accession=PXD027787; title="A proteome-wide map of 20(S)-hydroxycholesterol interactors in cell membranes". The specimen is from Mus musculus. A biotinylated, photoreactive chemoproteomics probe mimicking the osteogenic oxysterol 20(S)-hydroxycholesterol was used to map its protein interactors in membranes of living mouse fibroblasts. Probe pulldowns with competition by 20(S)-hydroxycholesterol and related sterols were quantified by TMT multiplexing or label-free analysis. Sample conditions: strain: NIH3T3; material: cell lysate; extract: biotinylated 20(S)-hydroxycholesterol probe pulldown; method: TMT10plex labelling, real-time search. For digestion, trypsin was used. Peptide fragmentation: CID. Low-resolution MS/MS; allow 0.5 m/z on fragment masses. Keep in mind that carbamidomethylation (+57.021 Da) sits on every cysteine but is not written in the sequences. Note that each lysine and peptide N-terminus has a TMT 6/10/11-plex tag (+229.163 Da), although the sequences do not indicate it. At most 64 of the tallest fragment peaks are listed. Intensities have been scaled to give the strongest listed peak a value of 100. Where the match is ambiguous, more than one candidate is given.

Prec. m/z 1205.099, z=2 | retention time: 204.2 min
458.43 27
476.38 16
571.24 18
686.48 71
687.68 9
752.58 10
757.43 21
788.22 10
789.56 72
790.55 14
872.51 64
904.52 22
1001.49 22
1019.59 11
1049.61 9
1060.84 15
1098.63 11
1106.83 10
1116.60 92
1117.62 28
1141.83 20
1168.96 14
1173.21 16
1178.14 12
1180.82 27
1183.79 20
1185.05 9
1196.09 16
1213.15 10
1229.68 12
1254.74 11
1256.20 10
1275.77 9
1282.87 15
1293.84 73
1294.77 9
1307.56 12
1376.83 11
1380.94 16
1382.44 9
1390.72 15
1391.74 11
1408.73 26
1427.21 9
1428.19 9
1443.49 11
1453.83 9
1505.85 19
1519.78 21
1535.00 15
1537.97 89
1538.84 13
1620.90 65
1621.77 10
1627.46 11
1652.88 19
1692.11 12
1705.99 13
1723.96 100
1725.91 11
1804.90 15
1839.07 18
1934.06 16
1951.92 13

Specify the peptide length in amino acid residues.
It contains 19 residues.

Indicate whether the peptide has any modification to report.
Nope.

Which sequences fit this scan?
VELDADEDIFEDALETISR (prob. 99%)

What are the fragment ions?
mz,ion
476.38,y4
789.56,y7
904.52,y8
1180.82,y10
1293.84,y11
1408.73,y12
1537.97,y13
1652.88,y14
1723.96,y15
1839.07,y16
1951.92,y17
458.43,b2
571.24,b3
686.48,b4
757.43,b5
872.51,b6
1001.49,b7
1116.60,b8
1229.68,b9
1376.83,b10
1505.85,b11
1620.90,b12
1804.90,b14
1934.06,b15
1275.77,y11-H2O
1390.72,y12-H2O
1519.78,y13-H2O
1705.99,y15-H2O
1098.63,b8-H2O
1196.09,prec-H2O 2+
687.68,b4 M+1
790.55,y7 M+1
1117.62,b8 M+1
1294.77,y11 M+1
1391.74,y12-H2O M+1
1538.84,y13 M+1
1621.77,b12 M+1

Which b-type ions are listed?
b2, b3, b4, b5, b6, b7, b8, b9, b10, b11, b12, b14 and b15.

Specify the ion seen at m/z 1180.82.
m/z 1180.82 is identified as y10, representing the last 10 residues (FEDALETISR), charge 1+.

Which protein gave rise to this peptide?
Tetratricopeptide repeat protein 39B (Ttc39b, Q8BYY4), residues 8 to 26.